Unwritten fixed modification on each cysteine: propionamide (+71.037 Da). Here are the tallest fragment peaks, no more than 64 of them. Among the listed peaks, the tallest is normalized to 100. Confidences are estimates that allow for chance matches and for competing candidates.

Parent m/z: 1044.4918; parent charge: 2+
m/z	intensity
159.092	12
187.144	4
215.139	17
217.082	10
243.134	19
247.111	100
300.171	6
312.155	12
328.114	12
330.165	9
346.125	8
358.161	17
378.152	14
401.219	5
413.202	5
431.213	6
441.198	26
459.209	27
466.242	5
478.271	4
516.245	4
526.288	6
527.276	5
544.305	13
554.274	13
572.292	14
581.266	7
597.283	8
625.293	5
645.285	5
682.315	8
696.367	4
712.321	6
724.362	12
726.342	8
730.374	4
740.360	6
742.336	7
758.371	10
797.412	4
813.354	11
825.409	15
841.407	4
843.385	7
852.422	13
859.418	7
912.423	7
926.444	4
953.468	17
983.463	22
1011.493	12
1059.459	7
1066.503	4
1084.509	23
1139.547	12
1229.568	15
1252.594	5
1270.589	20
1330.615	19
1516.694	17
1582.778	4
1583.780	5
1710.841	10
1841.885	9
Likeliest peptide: LEDTLWTGLTDTHVQMPM, probability 0.99
PTMs: none
Calculated monoisotopic mass: 2086.9704 Da
Source protein: 3-ketoacyl-CoA thiolase, mitochondrial (ACAA2, Q3T0R7)
Position in protein: 144-161
Taxon: Bos taurus
Peptide ends: one end was not made by the enzyme
Order not fixed by the main ion series: L1-E2, G8-L9, T10-D11, H13-V14, P17-M18
Peak labels:
- 159.09: immonium W
- 215.14: a2
- 217.08: internal DT
- 243.13: b2
- 247.11: y2
- 300.17: internal LW
- 328.11: internal EDT-H2O
- 330.17: a3
- 346.13: internal EDT
- 358.16: b3
- 378.15: y3
- 401.22: internal TLW
- 431.21: a4
- 441.20: b4-H2O
- 459.21: b4
- 466.24: internal THVQ
- 516.25: internal DTLW
- 572.29: b5
- 730.37: a6
- 740.36: b6-H2O
- 742.34: y6
- 758.37: b6
- 841.41: b7-H2O
- 843.39: y7
- 859.42: b7
- 1059.46: y9
- 1229.57: y11
- 1330.62: y12
- 1516.69: y13
- 1582.78: b14
- 1583.78: b14 M+1
- 1710.84: b15
- 1841.89: b16

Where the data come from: Species: Bos taurus. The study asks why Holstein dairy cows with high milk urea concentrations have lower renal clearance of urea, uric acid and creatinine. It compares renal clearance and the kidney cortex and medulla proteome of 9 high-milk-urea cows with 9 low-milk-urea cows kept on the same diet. The sample: strain: German Holstein; material: kidney cortex and medulla; medium: total mixed ration, 15% crude protein. Protein digestion was performed with trypsin. The measurements were made on Q Exactive HF.